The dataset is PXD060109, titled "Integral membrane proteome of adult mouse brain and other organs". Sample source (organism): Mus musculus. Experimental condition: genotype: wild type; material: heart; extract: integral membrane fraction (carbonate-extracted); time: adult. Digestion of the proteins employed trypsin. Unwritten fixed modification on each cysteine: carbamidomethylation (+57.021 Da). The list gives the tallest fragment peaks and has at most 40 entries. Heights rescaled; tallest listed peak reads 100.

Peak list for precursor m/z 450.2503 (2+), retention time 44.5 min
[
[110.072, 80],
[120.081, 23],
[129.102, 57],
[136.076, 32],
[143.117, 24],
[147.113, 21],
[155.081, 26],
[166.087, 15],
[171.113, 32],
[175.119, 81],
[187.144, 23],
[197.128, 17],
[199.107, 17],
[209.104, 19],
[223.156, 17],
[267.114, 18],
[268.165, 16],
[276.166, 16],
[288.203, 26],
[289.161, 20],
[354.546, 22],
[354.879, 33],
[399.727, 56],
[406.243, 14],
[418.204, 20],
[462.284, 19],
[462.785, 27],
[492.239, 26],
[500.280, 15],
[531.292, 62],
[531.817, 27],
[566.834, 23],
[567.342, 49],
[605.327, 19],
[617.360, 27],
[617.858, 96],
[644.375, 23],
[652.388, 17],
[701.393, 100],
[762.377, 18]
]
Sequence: TPGIIENR, almost certain
Modified residues: none; Molecular formula: C38H66N12O13; Calculated mass: 898.4872 Da; Bond coverage: 7 of 7; From protein: Sarcalumenin (Srl, Q7TQ48); Residues: 190-197; Termini: one end was not made by the enzyme
Peak annotations: 171.113 [a2], 175.119 [y1], 199.107 [b2], 268.165 [PGI internal], 289.161 [y2], 399.727 [y7++], 418.204 [y3], 531.292 [y4], 644.375 [y5], 701.393 [y6]